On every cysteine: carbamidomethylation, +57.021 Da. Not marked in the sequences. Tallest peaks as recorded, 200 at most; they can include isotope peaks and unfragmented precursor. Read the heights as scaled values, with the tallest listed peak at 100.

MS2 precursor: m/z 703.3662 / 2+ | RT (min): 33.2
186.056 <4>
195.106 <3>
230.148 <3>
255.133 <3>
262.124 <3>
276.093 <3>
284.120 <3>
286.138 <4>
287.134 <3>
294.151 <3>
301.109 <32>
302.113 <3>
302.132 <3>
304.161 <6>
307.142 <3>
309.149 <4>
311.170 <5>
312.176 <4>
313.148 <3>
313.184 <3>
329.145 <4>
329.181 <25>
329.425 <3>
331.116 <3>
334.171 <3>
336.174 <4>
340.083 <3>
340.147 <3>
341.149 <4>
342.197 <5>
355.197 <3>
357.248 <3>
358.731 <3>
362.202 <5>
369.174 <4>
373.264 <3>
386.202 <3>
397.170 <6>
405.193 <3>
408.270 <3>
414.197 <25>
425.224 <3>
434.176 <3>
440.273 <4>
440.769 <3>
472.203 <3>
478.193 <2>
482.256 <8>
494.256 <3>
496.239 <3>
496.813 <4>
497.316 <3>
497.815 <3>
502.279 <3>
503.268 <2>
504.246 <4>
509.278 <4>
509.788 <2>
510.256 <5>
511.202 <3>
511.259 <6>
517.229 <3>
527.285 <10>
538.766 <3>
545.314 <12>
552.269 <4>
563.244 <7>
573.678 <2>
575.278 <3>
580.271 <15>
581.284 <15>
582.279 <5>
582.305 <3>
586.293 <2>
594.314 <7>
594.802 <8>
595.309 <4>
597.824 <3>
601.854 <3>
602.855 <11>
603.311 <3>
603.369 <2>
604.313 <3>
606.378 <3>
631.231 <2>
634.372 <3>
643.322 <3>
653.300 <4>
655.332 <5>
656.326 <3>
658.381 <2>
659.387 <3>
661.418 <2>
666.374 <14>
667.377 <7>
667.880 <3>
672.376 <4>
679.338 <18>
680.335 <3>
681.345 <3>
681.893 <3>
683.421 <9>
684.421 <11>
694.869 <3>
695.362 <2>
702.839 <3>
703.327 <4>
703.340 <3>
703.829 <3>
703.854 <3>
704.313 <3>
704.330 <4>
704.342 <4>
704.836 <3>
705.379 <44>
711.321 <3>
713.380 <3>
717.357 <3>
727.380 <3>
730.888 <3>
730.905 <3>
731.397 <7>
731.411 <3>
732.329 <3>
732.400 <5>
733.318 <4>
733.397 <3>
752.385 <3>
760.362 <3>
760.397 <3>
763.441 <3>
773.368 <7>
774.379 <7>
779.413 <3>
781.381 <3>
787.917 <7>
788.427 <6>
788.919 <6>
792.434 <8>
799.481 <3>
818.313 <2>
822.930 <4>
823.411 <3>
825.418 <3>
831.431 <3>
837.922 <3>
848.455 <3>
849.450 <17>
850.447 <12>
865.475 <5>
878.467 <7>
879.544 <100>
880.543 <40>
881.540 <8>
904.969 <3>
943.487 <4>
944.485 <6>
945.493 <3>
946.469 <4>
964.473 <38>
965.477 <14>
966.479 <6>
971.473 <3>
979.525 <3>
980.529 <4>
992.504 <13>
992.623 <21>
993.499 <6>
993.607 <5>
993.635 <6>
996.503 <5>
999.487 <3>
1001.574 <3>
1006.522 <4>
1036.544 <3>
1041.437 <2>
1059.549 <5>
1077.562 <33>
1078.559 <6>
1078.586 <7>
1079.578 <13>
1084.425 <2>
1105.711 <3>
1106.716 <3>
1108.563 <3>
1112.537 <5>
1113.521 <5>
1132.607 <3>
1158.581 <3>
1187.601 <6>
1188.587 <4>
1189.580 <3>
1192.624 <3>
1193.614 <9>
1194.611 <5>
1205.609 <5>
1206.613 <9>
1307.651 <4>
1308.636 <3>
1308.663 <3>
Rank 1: SIQLDGLVW(diox)GASK
P(correct): 90%
Modified residues: dioxidation on W9 | Monoisotopic mass: 1404.7249 Da | Error: -5.0 ppm | Share of listed intensity explained: 24% | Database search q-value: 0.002 | Source protein: Elongation factor 1-delta (Eef1d, P57776) | Species: Mus musculus | Measured neutral mass: 1404.718 Da | Residues the ladder does not order: S1-I2, G10-K13
Identified fragments:
ion	m/z
y4	362.202
y5 +W(diox)	580.271
y6 +V	679.338
y7 +L	792.434
y8 +G	849.450
y8 2+	425.224
y9 +D	964.473
y10 +L	1077.562
y11 +Q	1205.609
y11 2+	603.311
b3 +SIQ	329.181
y5-NH3	563.244
y8-H2O	831.431
y9-H2O	946.469
y10-H2O	1059.549
y11-H2O	1187.601
y11-NH3	1188.587
y11-H2O 2+	594.314
y11-NH3 2+	594.802
b3-H2O	311.170
LDG internal	286.138
QLDG internal	414.197
y6 13C	680.335
y8 13C	850.447
y9 13C	965.477
y9 13C2	966.479
y10 13C	1078.559

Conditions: The biological source of the sample is Mus musculus. Enzyme used for proteolysis: trypsin. The instrument in this experiment was timsTOF Pro 2.